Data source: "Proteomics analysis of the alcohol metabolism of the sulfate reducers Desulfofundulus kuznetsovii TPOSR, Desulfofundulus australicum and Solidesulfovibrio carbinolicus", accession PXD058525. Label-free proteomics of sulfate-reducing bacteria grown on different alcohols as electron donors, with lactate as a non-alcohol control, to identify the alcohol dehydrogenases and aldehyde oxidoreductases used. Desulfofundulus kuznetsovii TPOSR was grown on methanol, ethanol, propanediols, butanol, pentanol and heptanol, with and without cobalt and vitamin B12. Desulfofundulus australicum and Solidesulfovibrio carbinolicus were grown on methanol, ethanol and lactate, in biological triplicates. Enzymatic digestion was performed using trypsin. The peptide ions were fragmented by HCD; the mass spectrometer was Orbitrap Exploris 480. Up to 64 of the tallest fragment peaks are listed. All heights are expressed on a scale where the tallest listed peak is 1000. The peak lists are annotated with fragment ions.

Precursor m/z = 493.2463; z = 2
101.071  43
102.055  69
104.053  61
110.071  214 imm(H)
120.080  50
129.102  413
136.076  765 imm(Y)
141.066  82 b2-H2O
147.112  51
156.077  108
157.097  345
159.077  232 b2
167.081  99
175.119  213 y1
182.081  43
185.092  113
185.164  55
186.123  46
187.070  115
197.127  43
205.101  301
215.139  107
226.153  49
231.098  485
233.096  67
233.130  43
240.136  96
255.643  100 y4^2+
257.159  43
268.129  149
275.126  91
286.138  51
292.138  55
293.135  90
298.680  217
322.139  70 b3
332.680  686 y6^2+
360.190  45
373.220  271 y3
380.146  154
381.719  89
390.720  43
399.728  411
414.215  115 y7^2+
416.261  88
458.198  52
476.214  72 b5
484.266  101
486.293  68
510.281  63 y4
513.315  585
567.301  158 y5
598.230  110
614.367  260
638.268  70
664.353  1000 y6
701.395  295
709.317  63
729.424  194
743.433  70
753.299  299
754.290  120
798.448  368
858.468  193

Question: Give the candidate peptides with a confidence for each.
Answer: {"TGYPGHPTR": 0.99}

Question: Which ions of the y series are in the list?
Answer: y1, y3, y4, y5, y6 and y7.

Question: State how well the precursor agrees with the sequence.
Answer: Error +0.3 ppm vs. calculated m/z 493.2461.

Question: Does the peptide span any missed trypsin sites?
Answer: None.

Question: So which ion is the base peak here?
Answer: The peak at m/z 664.353 is assigned to y6, which represents the last 6 residues (PGHPTR), charge 1+.